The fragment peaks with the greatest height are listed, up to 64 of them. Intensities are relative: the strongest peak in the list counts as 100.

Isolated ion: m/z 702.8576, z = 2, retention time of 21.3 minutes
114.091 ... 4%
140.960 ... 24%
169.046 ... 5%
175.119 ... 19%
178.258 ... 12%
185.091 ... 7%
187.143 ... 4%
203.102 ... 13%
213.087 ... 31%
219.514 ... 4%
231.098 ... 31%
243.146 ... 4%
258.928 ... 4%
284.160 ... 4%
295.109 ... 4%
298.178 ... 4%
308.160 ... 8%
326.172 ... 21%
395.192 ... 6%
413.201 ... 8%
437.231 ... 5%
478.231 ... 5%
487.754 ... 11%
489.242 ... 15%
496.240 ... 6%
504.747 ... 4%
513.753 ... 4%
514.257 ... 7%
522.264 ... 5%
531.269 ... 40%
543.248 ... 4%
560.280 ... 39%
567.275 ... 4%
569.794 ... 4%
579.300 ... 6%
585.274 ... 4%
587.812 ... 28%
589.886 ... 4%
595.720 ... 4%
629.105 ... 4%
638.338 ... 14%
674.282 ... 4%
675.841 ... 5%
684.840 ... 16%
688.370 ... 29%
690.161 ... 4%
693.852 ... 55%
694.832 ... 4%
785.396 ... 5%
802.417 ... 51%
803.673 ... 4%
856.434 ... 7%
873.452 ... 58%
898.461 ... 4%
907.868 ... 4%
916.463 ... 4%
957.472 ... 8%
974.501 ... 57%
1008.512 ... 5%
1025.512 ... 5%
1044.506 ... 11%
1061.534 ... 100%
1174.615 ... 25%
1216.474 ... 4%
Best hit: ETISTANKANAER (99%)
Mods: none
Molecular formula: C56H97N19O23
Matched intensity: 79%
Bond coverage: 10 of 12
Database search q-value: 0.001
Source protein: Kinetochore protein Spc25 (SPC25, Q9HBM1)
Position in protein: 115-127
Neutral mass: 1403.701 Da
Order not fixed by the main ion series: N10-E12
Identified fragments: y10 = 1061.534, y8 = 873.452, y9 = 974.501, parent-H2O++ = 693.852, y7 = 802.417, y10++ = 531.269, y5 = 560.280, b2 = 231.098, b2-H2O = 213.087, y6 = 688.370, y11++ = 587.812, y11 = 1174.615, b3-H2O = 326.172, y1 = 175.119, y4 = 489.242, y12++ = 638.338, a2 = 203.102, y9++ = 487.754, y10-NH3 = 1044.506, b4-H2O = 413.201, y9-NH3 = 957.472, y8-NH3 = 856.434, b5-H2O = 514.257, y11-NH3++ = 579.300, y7-NH3 = 785.396, y8++ = 437.231, y10-H2O++ = 522.264, NK internal = 243.146, y5-NH3 = 543.248, b9 = 916.463, b9-H2O = 898.461

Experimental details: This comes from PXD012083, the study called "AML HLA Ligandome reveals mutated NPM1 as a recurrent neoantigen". The sample analysed here came from Homo sapiens. Conditions of this sample: clinical group: acute myeloid leukemia; extract: HLA-bound peptides (immunoprecipitation). No protease step here; the peptides were measured undigested. Note that fragmentation was by HCD.